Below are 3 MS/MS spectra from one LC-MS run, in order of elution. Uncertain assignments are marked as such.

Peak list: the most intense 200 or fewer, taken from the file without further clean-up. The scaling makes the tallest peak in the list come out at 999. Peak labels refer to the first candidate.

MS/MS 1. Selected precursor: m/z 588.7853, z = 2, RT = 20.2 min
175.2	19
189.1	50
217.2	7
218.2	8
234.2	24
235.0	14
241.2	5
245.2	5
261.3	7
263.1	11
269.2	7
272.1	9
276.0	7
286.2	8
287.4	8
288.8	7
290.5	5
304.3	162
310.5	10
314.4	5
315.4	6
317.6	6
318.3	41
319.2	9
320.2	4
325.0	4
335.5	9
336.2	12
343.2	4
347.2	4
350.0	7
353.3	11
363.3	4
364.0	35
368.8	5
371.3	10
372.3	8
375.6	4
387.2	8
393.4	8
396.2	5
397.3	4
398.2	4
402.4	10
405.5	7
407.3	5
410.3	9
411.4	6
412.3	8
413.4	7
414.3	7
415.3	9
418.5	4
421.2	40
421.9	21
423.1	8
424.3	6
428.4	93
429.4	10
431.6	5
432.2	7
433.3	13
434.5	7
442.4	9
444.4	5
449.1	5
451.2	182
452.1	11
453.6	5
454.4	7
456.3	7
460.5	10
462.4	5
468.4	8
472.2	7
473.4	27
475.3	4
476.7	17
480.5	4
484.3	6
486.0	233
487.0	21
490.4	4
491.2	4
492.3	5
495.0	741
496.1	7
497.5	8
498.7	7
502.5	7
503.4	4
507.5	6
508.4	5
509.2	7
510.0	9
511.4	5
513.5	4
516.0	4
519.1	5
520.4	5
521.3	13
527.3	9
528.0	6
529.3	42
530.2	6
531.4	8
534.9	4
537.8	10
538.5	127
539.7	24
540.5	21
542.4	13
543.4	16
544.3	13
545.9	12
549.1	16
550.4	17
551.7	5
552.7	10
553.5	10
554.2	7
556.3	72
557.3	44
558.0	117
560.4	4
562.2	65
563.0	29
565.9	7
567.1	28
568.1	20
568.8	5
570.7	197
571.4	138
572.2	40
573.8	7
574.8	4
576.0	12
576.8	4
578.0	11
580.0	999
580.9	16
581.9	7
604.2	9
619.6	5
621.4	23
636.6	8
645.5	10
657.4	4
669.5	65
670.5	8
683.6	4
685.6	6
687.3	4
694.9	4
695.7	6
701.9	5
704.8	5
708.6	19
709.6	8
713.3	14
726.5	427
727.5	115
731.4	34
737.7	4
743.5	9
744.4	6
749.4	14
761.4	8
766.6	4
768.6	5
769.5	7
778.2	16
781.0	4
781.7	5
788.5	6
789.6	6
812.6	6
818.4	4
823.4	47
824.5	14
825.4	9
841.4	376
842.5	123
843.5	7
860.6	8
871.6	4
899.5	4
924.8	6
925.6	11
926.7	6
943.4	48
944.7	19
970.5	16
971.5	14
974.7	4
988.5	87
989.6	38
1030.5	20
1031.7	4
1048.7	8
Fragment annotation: 234.2 (y2+ +SK); 428.4 (y4+ +GH); 556.3 (y5+ +Q); 669.5 (y6+ +L); 726.5 (y7+ +G); 841.4 (y8+ +N[Deamidated]); 421.2 (y8++); 988.5 (y9+ +F); 495.0 (y9++); 538.5 (y10++ +S); 189.1 (b2+ +TS); 451.2 (b4+ +FN[Deamidated]); 621.4 (b6+ +GL); 943.4 (b9+ +QGH); 1030.5 (b10+ +S); 823.4 (y8-H2O+); 486.0 (y9-H2O++); 318.3 (b3-H2O+); 731.4 (b7-H2O+); 580.0 (precursor-H2O++); 429.4 (y4+ M+1); 452.1 (b4+ M+1); 670.5 (y6+ M+1); 727.5 (y7+ M+1); 824.5 (y8-H2O+ M+1); 842.5 (y8+ M+1); 989.6 (y9+ M+1)
Best match: TSFN[Deamidated]GLQGHSK, probability 99%

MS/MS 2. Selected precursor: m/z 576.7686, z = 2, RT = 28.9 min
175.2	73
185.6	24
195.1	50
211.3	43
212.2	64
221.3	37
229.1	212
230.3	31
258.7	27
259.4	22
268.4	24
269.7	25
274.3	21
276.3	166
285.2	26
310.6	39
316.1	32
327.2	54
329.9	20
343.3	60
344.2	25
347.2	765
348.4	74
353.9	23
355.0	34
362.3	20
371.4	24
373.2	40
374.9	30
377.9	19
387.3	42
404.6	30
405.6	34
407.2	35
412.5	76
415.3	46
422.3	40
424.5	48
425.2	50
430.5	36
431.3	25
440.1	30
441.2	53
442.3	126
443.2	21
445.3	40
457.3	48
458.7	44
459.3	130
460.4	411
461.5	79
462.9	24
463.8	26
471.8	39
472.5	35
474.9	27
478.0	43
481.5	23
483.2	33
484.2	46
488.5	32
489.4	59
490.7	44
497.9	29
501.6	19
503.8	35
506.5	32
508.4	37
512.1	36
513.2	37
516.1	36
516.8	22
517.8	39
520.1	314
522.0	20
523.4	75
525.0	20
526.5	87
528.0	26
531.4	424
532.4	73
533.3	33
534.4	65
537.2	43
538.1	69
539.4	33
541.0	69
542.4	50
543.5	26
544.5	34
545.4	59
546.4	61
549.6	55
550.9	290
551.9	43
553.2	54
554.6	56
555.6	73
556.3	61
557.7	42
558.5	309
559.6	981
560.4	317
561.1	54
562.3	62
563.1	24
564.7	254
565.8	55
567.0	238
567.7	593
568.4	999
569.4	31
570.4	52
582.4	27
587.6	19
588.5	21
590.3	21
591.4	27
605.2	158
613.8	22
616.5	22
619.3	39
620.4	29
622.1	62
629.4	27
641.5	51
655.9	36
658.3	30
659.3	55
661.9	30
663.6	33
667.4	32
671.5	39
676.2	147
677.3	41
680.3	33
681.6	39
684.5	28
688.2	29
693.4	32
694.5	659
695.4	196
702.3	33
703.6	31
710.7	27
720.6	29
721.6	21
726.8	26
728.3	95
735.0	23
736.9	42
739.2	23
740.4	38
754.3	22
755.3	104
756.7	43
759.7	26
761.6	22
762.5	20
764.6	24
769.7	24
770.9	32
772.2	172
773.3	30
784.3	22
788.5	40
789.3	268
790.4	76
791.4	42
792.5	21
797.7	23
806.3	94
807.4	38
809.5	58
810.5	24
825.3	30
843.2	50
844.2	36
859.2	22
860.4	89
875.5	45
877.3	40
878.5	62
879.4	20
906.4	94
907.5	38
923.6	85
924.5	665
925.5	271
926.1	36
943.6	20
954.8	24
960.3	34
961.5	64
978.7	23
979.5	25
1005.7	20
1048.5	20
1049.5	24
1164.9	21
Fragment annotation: 175.2 (y1+ +R); 276.3 (y2+ +T); 347.2 (y3+ +A); 460.4 (y4+ +L); 531.4 (y5+ +A); 694.5 (y6+ +Y); 924.5 (y8+ +N[Deamidated]D); 520.1 (y9++ +N); 229.1 (b2+ +NN); 459.3 (b4+ +N[Deamidated]D); 693.4 (b6+ +YA); 806.3 (b7+ +L); 441.2 (b4-H2O+); 605.2 (b5-NH3+); 676.2 (b6-NH3+); 789.3 (b7-NH3+); 860.4 (b8-NH3+); 961.5 (b9-NH3+); 442.3 (b4-NH3+ or y4-H2O+); 567.7 (precursor-H2O++); 461.5 (y4+ M+1); 532.4 (y5+ M+1); 677.3 (b6-NH3+ M+1); 695.4 (y6+ M+1); 790.4 (b7-NH3+ M+1); 807.4 (b7+ M+1); 925.5 (y8+ M+1)
Best match: NNN[Deamidated]DYALATR, probability 98%

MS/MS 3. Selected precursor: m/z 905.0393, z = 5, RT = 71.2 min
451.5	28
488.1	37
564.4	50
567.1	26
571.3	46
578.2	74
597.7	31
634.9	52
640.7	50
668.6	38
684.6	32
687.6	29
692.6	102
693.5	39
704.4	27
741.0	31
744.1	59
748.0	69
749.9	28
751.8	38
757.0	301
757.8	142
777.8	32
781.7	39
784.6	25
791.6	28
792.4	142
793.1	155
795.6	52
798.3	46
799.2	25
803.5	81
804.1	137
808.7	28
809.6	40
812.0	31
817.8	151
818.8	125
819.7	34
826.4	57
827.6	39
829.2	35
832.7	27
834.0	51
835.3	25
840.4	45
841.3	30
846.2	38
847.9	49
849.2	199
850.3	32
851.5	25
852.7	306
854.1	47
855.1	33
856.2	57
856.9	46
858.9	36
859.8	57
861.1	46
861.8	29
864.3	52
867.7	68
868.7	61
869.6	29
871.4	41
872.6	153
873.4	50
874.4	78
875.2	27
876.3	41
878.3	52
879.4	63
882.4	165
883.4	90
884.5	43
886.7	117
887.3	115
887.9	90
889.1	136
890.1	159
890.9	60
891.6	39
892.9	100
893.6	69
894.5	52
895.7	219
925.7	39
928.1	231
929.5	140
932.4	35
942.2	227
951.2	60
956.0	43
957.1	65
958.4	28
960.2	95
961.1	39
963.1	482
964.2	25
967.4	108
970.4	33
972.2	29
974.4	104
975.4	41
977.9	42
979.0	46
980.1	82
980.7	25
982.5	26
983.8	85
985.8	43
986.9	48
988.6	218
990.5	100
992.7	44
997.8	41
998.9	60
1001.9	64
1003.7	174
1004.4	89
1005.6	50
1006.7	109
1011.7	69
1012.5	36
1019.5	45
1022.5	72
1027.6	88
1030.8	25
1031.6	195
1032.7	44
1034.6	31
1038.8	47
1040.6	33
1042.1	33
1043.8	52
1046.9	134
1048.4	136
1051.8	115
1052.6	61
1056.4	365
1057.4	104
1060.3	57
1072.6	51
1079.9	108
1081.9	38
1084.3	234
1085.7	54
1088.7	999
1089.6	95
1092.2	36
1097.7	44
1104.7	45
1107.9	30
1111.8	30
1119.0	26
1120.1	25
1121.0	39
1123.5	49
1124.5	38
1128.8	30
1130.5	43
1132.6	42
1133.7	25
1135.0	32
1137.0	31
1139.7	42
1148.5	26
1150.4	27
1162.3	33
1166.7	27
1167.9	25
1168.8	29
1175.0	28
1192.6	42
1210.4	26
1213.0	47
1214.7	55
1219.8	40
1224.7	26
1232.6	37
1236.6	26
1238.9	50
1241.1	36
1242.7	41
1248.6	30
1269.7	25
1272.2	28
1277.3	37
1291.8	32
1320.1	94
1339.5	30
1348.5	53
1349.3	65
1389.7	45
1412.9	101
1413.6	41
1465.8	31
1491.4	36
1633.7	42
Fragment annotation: 692.6 (y11++); 757.0 (y12++ +E); 792.4 (y13++ +A); 849.2 (y14++ +L); 803.5 (y20+++); 852.7 (y21+++ +F); 895.7 (y22+++ +E); 963.1 (y24+++ +TT); 571.3 (b6+); 817.8 (b15++); 983.8 (b18++ +TTE); 1412.9 (b25++); 980.1 (b26+++ +L); 1003.7 (b27+++ +A); 1046.9 (b28+++ +E)
Best match: AVEVTALEGVEM[Oxidation]KNFTTEFPEDKIELAEDNPHNLEFNQR selected as M+1, probability 75%; or something else, probability 25%

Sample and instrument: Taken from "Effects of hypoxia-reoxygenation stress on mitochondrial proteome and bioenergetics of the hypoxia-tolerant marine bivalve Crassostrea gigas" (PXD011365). This sample is of Magallana gigas origin. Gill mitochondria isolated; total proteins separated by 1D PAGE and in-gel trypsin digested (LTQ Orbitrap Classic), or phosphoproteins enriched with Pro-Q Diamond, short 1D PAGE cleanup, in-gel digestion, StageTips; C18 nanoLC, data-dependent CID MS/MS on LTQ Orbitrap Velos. The sample: material: gill mitochondria. Enzyme: trypsin. Fragment ions were generated by CID. MS2 resolution: low (0.5 m/z tolerance).